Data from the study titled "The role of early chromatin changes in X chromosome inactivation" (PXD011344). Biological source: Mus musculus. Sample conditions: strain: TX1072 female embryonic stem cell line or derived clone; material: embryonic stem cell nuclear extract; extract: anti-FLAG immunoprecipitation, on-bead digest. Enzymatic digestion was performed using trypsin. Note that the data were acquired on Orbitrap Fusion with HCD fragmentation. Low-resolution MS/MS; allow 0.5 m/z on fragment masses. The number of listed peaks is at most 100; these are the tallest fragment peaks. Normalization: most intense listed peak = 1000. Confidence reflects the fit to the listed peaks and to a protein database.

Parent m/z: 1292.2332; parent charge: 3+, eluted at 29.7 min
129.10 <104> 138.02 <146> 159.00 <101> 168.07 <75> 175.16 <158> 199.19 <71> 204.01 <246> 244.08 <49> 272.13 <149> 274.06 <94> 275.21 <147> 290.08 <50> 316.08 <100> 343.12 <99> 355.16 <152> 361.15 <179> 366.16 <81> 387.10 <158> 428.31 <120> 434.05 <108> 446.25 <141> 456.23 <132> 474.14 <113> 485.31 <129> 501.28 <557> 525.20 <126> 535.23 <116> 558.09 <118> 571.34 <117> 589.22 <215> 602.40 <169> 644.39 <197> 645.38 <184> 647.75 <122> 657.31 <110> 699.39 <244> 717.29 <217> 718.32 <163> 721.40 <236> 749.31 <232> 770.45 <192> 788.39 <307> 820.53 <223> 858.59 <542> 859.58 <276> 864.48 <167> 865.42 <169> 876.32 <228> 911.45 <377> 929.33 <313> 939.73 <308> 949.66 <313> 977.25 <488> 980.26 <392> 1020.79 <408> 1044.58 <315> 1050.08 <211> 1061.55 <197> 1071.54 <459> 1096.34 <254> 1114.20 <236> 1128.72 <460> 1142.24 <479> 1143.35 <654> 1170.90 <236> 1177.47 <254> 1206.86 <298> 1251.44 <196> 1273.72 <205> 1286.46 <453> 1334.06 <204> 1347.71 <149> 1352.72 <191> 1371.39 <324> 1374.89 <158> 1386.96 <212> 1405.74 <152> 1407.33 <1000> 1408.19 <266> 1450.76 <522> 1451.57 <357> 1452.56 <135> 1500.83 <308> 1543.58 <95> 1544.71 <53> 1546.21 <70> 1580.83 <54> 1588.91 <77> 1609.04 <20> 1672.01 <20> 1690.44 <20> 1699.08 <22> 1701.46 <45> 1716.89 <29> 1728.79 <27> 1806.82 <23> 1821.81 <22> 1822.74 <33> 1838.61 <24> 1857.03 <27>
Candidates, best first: {"ASSDLDQASVSPSEEDSESPSESEKTSDQDFTPEKK as its M+1 isotope": "90%"}
Mods: none; Chemical formula: C157H245N41O73; Calculated monoisotopic mass: 3872.6719 Da; Matched intensity: 37%; Neutral mass: 3873.678 Da (M+1 peak)
Matched peaks: 129.10 (y1-H2O+), 138.02 (y2++), 159.00 (b2+), 275.21 (y2+), 343.12 (b4-H2O+), 361.15 (b4+), 446.25 (a5+), 456.23 (b5-H2O+), 474.14 (b5+), 501.28 (y4+), 571.34 (b6-H2O+), 589.22 (b6+), 602.40 (y5+), 699.39 (b7-H2O+), 717.29 (b7+), 749.31 (y6+), 770.45 (b8-H2O+), 788.39 (b8+), 820.53 (y14++), 864.48 (y7+), 977.25 (y17++), 1020.79 (y18++), 1044.58 (b21-H2O++), 1061.55 (b11+), 1128.72 (y20++), 1405.74 (y12-H2O+), 1407.33 (y25++), 1450.76 (y26++), 1543.58 (y28++)